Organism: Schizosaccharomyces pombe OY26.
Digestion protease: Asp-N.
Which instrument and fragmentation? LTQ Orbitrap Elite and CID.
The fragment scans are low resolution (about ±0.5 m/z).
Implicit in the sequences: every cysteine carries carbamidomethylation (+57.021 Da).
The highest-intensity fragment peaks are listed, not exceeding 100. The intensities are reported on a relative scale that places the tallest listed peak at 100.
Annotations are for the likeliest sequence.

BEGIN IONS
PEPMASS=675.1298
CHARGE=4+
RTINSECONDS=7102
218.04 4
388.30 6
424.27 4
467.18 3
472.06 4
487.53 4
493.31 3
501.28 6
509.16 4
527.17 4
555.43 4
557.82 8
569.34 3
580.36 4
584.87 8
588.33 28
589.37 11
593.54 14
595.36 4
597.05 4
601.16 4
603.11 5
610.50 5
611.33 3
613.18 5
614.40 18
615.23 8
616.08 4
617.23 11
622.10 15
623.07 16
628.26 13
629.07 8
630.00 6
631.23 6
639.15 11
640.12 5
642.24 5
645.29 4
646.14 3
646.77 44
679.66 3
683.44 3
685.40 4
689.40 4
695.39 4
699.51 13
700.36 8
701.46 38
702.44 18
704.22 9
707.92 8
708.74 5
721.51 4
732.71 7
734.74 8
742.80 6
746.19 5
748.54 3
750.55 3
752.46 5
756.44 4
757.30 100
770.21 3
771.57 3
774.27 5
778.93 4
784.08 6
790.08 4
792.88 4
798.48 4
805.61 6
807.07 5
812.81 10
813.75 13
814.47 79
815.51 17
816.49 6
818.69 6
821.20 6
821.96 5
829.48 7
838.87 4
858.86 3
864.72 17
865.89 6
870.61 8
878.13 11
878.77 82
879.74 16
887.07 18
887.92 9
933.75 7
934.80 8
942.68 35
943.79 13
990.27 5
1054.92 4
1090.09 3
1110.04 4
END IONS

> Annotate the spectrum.
| m/z | ion |
|---|---|
| 218.04 | y2 +AK |
| 388.30 | y4 +GI |
| 501.28 | y5 +I |
| 588.33 | y6 +S |
| 701.46 | y7 +I |
| 814.47 | y8 +L |
| 593.54 | y11++ +NEK |
| 645.29 | b5 |
| 829.48 | b7 +AL |
| 614.40 | b10++ +REL |
| 699.51 | b12++ +IG |
| 757.30 | b13++ +D |
| 813.75 | b14++ +N |
| 878.77 | b15++ +E |
| 704.22 | b18+++ +KLI |
| 628.26 | b5-NH3 |
| 617.23 | a5 |
| 942.68 | y9 or b16++ |
| 589.37 | y6 M+1 |
| 702.44 | y7 M+1 |
| 815.51 | y8 M+1 |

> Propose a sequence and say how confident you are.
* DMLREALRELIGDNEKLISIGIAK (99%)

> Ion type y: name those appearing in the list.
y2, y4, y5, y6, y7, y8 and y11.

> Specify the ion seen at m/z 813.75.
m/z: 813.75 | Ion: b14++ | Description: the first 14 residues (DMLREALRELIGDN), charge 2+

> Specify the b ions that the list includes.
b5, b7, b10, b12, b13, b14, b15 and b18.

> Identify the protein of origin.
Hexokinase-2 (hxk2, P50521), residues 410 to 433.